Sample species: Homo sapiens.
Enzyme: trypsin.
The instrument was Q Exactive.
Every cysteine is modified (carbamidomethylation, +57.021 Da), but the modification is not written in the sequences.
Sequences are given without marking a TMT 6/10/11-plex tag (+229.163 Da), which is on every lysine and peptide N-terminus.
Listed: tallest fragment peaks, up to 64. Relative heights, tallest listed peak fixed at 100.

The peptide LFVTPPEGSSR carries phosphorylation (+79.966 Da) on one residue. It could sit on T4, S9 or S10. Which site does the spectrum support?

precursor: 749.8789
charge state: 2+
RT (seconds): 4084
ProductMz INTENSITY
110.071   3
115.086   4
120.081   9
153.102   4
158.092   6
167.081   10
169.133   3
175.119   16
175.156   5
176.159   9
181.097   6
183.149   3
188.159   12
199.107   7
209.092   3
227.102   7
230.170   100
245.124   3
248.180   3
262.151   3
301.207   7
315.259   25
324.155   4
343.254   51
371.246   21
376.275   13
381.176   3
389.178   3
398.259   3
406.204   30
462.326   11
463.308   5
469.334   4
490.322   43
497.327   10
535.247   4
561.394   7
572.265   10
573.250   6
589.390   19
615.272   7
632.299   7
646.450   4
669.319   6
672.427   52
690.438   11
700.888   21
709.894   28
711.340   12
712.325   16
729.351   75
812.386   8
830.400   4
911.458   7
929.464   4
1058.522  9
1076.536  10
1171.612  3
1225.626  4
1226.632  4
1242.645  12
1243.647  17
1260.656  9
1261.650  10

It is on T4, making the peptide LFVT[Phospho]PPEGSSR. The evidence from y4 at 406.204, y6 at 632.299 and y7 at 729.351 fits T4 and not S9. Judged by y4 at 406.204, y6 at 632.299 and y7 at 729.351, the fit is to T4 and not to S10.

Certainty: near certain
Ions assigned: 120.081 immonium F | 158.092 y1-NH3 | 175.119 y1 | 199.107 int. PE-CO | 209.092 int. PE-H2O | 227.102 int. PE | 230.170 cleaved tag | 245.124 y2-NH3 | 262.151 y2 | 315.259 a1 | 324.155 int. PPE | 343.254 b1 | 381.176 int. PPEG | 389.178 y4-NH3 | 406.204 y4 | 462.326 a2 | 490.322 b2 | 535.247 y5 | 561.394 a3 | 589.390 b3 | 615.272 y6-NH3 | 632.299 y6 | 672.427 b4-H3PO4 | 700.888 parent-H3PO4^2+ | 711.340 y7-H2O | 712.325 y7-NH3 | 729.351 y7 | 812.386 y8-H3PO4 | 911.458 y9-H3PO4 | 1058.522 y10-H3PO4